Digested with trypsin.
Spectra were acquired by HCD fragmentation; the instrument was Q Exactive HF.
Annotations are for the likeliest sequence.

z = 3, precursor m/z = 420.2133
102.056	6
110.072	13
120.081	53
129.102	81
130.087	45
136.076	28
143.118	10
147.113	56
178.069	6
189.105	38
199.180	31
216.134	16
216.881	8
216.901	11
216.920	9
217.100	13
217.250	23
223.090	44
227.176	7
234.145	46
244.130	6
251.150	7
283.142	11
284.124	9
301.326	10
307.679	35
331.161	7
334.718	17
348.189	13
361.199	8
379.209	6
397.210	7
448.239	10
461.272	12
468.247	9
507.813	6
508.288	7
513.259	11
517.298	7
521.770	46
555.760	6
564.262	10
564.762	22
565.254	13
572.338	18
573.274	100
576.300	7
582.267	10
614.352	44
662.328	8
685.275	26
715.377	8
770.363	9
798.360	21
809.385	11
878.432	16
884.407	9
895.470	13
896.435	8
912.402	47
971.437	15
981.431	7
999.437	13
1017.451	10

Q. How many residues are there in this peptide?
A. It contains 10 residues.

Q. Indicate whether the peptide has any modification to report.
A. None.

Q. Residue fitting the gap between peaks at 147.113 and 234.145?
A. Observed 87.032, residue mass 87.032, matched to serine (S).

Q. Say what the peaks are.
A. 147.113 [y1 +K], 234.145 [y2 +S], 348.189 [y3 +N], 461.272 [y4 +L], 576.300 [y5 +D], 895.470 [y7 +YR], 448.239 [y7^2], 521.770 [y8^2 +F], 573.274 [y9^2 +C], 217.100 [b2 +IC], 798.360 [b6], 129.102 [y1-18], 130.087 [y1-17], 216.134 [y2-18], 331.161 [y3-17], 715.377 [y6-17], 878.432 [y7-17], 513.259 [y8-17^2], 564.762 [y9-17^2], 189.105 [a2], 770.363 [a6], 582.267 [internal-FYRD], 120.081 [imm. F], 136.076 [imm. Y]

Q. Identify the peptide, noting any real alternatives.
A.
1) ICFYRDLNSK (99%)